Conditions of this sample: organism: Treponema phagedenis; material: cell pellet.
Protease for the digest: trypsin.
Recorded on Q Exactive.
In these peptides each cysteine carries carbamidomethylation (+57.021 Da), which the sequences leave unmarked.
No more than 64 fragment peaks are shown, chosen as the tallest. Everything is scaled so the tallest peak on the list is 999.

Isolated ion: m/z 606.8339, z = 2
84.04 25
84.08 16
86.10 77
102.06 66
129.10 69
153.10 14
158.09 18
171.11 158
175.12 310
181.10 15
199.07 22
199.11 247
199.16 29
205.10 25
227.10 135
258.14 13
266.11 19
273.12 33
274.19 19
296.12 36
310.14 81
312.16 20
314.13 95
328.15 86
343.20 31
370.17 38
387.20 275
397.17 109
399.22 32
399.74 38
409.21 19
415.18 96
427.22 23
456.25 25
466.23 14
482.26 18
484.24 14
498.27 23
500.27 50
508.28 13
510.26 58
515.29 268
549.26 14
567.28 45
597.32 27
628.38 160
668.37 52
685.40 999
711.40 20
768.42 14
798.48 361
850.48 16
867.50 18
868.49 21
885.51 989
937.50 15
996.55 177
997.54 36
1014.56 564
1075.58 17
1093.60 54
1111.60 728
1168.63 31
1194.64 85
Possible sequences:
* TPESLGIKPDR (99%)
Formula: C52H89N15O18
Monoisotopic mass: 1211.6510 Da
Matched intensity: 92%
Bonds covered: 9 of 10
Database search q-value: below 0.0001
Observed mass: 1211.653 Da
Residues whose order the peaks leave open: P9-D10
Identified fragments: 84.04 E-H2O immonium, 84.08 K-NH3 immonium, 86.10 L/I immonium, 102.06 E immonium, 158.09 y1-NH3, 171.11 a2, 175.12 y1, 181.10 b2-H2O, 199.11 b2, 227.10 internal PE, 258.14 internal SLG, 273.12 y2-NH3, 296.12 internal PES-H2O, 310.14 b3-H2O, 314.13 internal PES, 328.15 b3, 343.20 y6++, 370.17 y3-NH3, 387.20 y3, 397.17 b4-H2O, 399.74 y7++, 415.18 b4, 427.22 internal PESL, 484.24 internal PESLG, 498.27 y4-NH3, 510.26 b5-H2O, 515.29 y4, 567.28 b6-H2O, 597.32 internal PESLGI, 628.38 y5, 668.37 y6-NH3, 685.40 y6, 798.48 y7, 867.50 y8-H2O, 868.49 y8-NH3, 885.51 y8, 996.55 y9-H2O, 997.54 y9-NH3, 1014.56 y9, 1093.60 y10-H2O, 1111.60 y10